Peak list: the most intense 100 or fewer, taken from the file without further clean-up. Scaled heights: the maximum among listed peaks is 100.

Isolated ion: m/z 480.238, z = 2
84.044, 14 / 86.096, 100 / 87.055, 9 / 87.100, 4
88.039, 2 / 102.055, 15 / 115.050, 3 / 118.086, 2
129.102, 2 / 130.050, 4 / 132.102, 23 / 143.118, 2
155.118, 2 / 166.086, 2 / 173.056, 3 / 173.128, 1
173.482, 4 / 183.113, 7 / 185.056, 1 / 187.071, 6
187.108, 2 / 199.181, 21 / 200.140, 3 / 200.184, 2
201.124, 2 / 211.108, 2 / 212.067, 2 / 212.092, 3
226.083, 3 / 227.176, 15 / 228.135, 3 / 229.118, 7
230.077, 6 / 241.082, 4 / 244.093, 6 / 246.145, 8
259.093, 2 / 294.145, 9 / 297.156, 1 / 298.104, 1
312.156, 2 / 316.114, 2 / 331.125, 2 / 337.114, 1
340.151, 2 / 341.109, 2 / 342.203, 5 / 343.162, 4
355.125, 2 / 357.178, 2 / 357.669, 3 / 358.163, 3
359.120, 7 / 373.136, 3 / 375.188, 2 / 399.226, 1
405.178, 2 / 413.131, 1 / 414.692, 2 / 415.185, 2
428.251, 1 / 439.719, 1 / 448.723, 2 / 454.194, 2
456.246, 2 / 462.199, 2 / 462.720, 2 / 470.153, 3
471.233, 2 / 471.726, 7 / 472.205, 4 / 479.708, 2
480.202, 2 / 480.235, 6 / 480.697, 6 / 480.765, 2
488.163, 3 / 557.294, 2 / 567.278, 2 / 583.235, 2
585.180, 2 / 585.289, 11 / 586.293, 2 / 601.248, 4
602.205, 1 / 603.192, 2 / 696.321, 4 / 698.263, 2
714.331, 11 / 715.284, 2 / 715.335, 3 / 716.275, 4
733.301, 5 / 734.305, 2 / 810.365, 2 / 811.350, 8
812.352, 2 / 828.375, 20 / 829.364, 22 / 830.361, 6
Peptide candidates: {"ILDGGEENL": "98%"}
Modified residues: none
Molecular formula: C40H66N10O17
Intensity explained: 79%
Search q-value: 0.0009
Protein: Negative elongation factor C/D (NELFCD, Q8IXH7)
Location: 212-220
Precursor neutral mass: 958.461 Da
Residues whose order the peaks leave open: none
Peak identities:
imm. E-H2O: 84.04
imm. L/I: 86.10
imm. N: 87.06
imm. L/I isotope: 87.10
imm. D: 88.04
imm. E: 102.06
internal-GG: 115.05
y1: 132.10
internal-DG: 173.06
internal-GE: 187.07
a2: 199.18
a2 isotope: 200.18
internal-EN-H2O: 226.08
b2: 227.18
y2-H2O: 228.14
y2-NH3: 229.12
internal-DGG: 230.08
internal-EE-H2O: 241.08
internal-EN: 244.09
y2: 246.15
internal-EE: 259.09
internal-GEE-H2O: 298.10
internal-GEE: 316.11
b3: 342.20
internal-LDGG: 343.16
internal-EEN-H2O: 355.13
y3-H2O: 357.18
y3-NH3: 358.16
internal-DGGE: 359.12
internal-EEN: 373.14
y3: 375.19
b4: 399.23
a5: 428.25
b5: 456.25
precursor-H2O++: 471.23
precursor-NH3++: 471.73
precursor++: 480.24
a6: 557.29
b6-H2O: 567.28
b6: 585.29
b6 isotope: 586.29
y6-NH3: 601.25
b7-H2O: 696.32
b7: 714.33
y7-H2O: 715.28
b7 isotope: 715.34
y7-NH3: 716.28
y7: 733.30
y7 isotope: 734.31
b8-H2O: 810.37
b8-NH3: 811.35
b8-NH3 isotope: 812.35
b8: 828.38
y8-NH3: 829.36
y8-NH3 isotope: 830.36

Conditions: This sample is of Homo sapiens origin. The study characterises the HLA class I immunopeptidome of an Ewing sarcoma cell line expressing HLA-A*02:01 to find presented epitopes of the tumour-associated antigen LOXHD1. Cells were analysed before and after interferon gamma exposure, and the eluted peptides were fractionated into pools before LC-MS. Sample details: run type: fraction series; strain: SK-N-MC expressing HLA-A*02:01; material: cells; health: Ewing sarcoma; treatment: interferon gamma; dose: 100 IU/mL; time: 24 h; extract: HLA class I peptides (bb7.2 immunoprecipitation); fraction: 5. Protease treatment was omitted before the peptides were measured. The spectra come from Orbitrap Fusion, and fragmentation was by HCD.